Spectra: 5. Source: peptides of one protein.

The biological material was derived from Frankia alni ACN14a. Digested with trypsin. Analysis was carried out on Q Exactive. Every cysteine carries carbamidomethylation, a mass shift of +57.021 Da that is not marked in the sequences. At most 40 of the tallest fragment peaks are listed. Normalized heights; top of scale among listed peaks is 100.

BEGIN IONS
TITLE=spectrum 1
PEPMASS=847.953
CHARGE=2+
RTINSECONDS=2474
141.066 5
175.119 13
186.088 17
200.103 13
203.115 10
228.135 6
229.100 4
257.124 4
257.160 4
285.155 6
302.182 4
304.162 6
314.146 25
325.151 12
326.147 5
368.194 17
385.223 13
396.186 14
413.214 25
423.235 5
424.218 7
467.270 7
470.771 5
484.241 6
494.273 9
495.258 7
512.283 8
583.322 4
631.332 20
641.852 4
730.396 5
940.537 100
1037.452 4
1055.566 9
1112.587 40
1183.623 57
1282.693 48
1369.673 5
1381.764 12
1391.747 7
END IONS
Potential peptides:
- GGAQVVAGDPLVHATFR	99%
Peak assignments: 940.537: y(8)+, 1183.623: y(11)+, 1282.693: y(12)+, 1112.587: y(10)+, 314.146: b(4)+, 413.214: b(5)+, 631.332: y(5)+, 186.088: b(3)+, 396.186: b(5)-NH3+, 175.119: y(1)+, 200.103: int AQ, 385.223: a(5)+, 1381.764: y(13)+, 1055.566: y(9)+, 494.273: y(4)+, 512.283: b(6)+, 495.258: b(6)-NH3+, 228.135: int QV, 423.235: y(3)+, 730.396: y(6)+, 470.771: y(8)++, 583.322: b(7)+, 641.852: y(12)++, 257.124: int GAQ

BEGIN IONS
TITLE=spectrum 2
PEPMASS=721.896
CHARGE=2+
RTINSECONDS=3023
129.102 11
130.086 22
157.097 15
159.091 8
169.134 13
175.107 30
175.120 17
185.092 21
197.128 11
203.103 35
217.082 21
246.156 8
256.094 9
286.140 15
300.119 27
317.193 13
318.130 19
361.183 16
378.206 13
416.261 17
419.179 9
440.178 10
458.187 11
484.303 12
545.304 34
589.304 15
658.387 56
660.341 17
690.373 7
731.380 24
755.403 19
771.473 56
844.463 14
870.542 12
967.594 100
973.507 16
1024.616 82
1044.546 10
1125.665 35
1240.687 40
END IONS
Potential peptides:
- TTDTGPVLLEVAAR	99%
Peak assignments: 967.594: y(9)+, 1024.616: y(10)+, 658.387: y(6)+, 771.473: y(7)+, 1240.687: y(12)+, 203.103: b(2)+, 1125.665: y(11)+, 545.304: y(5)+, 175.107: a(2)+, 300.119: b(3)-H2O+, 217.082: int TD, 185.092: b(2)-H2O+, 318.130: b(3)+, 416.261: y(4)+, 175.120: y(1)+, 169.134: int PV-CO, 317.193: y(3)+, 870.542: y(8)+, 484.303: y(9)++, 197.128: int PV, 458.187: b(5)-H2O+, 419.179: b(4)+, 246.156: y(2)+

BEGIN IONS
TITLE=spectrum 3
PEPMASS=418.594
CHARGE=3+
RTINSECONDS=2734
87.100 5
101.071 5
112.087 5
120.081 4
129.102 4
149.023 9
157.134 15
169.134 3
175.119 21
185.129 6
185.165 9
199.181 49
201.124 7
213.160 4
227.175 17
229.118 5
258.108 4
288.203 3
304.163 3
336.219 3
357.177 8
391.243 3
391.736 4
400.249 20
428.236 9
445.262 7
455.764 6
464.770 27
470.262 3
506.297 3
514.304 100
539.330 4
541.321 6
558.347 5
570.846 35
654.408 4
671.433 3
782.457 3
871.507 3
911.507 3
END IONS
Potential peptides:
- LLVEQLIGGRR	99%
Peak assignments: 514.304: y(9)++, 199.181: a(2)+, 570.846: y(10)++, 464.770: y(8)++, 175.119: y(1)+, 400.249: y(7)++, 227.175: b(2)+, 428.236: y(4)-NH3+, 185.165: int LV-CO, 357.177: int VEQ, 445.262: y(4)+, 201.124: int VE-CO, 541.321: y(5)-NH3+, 455.764: y(8)-H2O++, 558.347: y(5)+, 101.071: imm(Q), 229.118: int VE, 112.087: imm(R-NH3), 391.736: y(7)-NH3++, 213.160: int LV, 654.408: y(6)-NH3+, 258.108: int EQ, 671.433: y(6)+, 911.507: y(8)-NH3+, 336.219: y(6)++, 470.262: int LVEQ, 782.457: y(7)-NH3+

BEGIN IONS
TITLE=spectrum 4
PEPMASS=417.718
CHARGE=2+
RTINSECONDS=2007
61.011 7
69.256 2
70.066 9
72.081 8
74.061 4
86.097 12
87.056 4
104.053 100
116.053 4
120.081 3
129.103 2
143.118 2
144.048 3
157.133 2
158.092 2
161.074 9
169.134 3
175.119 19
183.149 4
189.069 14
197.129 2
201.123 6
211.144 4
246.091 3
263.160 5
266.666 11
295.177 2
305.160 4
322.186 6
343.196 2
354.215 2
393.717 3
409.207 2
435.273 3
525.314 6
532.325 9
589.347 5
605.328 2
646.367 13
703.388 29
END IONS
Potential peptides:
- MGGGPIFR	99%
Peak assignments: 104.053: imm(M), 703.388: y(7)+, 175.119: y(1)+, 189.069: b(2)+, 646.367: y(6)+, 86.097: imm(L/I), 266.666: y(4)++, 161.074: a(2)+, 70.066: imm(P), 532.325: y(4)+, 322.186: y(2)+, 589.347: y(5)+, 183.149: int PI-CO, 211.144: int PI, 305.160: y(2)-NH3+, 246.091: b(3)+, 120.081: imm(F), 435.273: y(3)+, 409.207: prec-NH3++, 158.092: y(1)-NH3+, 295.177: y(5)++

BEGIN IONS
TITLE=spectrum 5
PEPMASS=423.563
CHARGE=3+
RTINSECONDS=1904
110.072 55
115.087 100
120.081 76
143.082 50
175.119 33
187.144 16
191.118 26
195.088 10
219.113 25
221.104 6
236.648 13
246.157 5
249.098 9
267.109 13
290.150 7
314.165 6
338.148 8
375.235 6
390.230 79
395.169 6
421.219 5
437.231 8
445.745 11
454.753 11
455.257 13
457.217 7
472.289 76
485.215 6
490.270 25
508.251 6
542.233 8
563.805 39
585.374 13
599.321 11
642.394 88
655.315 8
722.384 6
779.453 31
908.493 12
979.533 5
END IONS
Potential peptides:
- AAFAEHGLPTVR	99%
Peak assignments: 115.087: a(2)+, 642.394: y(6)+, 390.230: y(7)++, 472.289: y(4)+, 120.081: imm(F), 110.072: imm(H), 143.082: b(2)+, 563.805: y(10)++, 175.119: y(1)+, 779.453: y(7)+, 191.118: int AF-CO, 490.270: y(9)++, 219.113: int AF, 236.648: y(4)++, 585.374: y(5)+, 267.109: int EH, 455.257: y(4)-NH3+, 908.493: y(8)+, 454.753: y(8)++, 599.321: y(11)++, 445.745: y(8)-H2O++, 195.088: int HG, 249.098: int EH-H2O, 338.148: int AEH, 290.150: b(3)+, 375.235: y(3)+, 485.215: int FAEH, 395.169: int AEHG, 979.533: y(9)+

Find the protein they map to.
Carboxylase (FRAAL0299, Q0RTX1).

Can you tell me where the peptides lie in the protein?
AAFAEHGLPTVR (119-130), GGAQVVAGDPLVHATFR (183-199), LLVEQLIGGRR (206-216), TTDTGPVLLEVAAR (300-313), MGGGPIFR (314-321).

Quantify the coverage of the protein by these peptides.
62 of 473 residues, which is 13%.